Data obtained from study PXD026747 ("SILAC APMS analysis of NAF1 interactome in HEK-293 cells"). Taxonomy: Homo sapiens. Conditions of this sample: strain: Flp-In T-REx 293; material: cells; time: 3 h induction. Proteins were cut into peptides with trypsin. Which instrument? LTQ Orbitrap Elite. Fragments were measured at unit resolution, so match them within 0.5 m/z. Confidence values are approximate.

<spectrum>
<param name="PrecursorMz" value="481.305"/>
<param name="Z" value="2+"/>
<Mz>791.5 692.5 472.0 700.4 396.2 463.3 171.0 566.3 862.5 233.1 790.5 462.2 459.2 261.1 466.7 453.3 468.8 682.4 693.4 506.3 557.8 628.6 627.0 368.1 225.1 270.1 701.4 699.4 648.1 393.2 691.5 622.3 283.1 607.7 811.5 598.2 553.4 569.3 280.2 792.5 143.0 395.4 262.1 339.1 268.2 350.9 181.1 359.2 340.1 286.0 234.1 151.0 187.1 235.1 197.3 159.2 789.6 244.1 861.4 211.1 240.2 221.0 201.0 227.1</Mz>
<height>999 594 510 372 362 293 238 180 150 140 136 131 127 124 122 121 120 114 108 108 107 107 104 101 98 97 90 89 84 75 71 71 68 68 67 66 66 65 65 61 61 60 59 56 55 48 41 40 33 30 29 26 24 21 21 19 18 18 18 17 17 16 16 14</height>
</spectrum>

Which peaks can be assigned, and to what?
151.0 (y1 +K(+4.03)), 280.2 (y2 +E), 393.2 (y3 +L), 506.3 (y4 +I), 692.5 (y5 +W), 791.5 (y6 +V), 396.2 (y6++), 862.5 (y7 +A), 171.0 (b2 +VA), 270.1 (b3 +V), 569.3 (b5 +WI), 682.4 (b6 +L), 811.5 (b7 +E), 143.0 (a2), 472.0 (prec-H2O++), 693.4 (y5 iso1), 792.5 (y6 iso1)

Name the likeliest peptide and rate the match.
VAVWILEK(+4.03), confident

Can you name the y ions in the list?
y1, y2, y3, y4, y5, y6 and y7.

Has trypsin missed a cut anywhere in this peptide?
It has none.

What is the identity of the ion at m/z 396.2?
Peak m/z 396.2 -> y6++: the last 6 residues (VWILEK), charge 2+.